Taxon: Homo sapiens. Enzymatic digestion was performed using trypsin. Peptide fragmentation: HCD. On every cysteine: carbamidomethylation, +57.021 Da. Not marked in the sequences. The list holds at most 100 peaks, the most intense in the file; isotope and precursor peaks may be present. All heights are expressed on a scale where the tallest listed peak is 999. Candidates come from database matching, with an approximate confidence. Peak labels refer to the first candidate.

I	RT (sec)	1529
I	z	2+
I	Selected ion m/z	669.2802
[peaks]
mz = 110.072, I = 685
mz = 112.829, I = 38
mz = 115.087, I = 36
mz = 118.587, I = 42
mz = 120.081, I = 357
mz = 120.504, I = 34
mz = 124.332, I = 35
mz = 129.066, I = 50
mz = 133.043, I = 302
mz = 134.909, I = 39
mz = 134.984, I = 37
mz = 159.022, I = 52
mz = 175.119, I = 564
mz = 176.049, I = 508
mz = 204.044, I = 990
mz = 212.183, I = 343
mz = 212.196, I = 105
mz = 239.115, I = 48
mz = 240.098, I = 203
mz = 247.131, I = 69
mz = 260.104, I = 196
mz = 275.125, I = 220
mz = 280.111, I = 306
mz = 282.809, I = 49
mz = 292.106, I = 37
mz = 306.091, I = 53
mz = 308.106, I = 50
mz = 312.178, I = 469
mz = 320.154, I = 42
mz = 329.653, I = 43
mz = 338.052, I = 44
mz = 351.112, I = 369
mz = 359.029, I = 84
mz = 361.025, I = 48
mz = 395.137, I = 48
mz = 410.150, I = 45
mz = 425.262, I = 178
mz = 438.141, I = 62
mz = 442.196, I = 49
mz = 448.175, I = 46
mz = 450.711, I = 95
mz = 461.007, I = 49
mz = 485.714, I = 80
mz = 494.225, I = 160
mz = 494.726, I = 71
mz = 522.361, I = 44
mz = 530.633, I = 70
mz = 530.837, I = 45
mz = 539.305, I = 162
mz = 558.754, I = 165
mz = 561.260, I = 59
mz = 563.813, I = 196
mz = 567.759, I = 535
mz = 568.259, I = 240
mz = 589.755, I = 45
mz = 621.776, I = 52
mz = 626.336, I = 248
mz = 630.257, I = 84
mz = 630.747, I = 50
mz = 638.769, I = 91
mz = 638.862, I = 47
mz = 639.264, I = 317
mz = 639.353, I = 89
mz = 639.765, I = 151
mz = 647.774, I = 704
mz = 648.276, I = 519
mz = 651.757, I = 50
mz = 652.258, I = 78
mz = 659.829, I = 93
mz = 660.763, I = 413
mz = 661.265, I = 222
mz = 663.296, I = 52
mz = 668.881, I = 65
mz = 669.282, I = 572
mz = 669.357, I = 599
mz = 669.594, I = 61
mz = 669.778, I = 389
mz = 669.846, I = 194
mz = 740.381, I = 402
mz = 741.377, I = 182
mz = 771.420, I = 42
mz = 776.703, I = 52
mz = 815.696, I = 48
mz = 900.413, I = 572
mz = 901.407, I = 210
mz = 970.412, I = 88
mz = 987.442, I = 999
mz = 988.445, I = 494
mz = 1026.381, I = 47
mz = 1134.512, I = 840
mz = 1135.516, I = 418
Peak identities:
175.119: y1 +R
312.178: y2 +H
425.262: y3 +L
539.305: y4 +N
626.336: y5 +S
740.381: y6 +N
900.413: y7 +C
450.711: y7++
987.442: y8 +S
494.225: y8++
1134.512: y9 +F
567.759: y9++
204.044: b1 +[+43.0058]-C
351.112: b2 +F
438.141: b3 +S
1026.381: b8
442.196: y7-NH3++
970.412: y8-NH3
485.714: y8-NH3++
558.754: y9-H2O++
176.049: a1
410.150: a3
660.763: precursor-NH3++
669.282: precursor++
395.137: FSC internal
110.072: immonium H
120.081: immonium F
133.043: immonium C(cam)
494.726: y8++ M+1
568.259: y9++ M+1
661.265: precursor-NH3++ M+1
669.778: precursor++ M+1
988.445: y8 M+1
1135.516: y9 M+1
Assignment: [+43.0058]-CFSCNSNLHR
P(correct): 0.99
Could also be: n/a
Formula: C52H80N20O18S2
Monoisotopic mass: 1336.5401 Da
Observed mass: 1336.546 Da
Order not fixed by the main ion series: none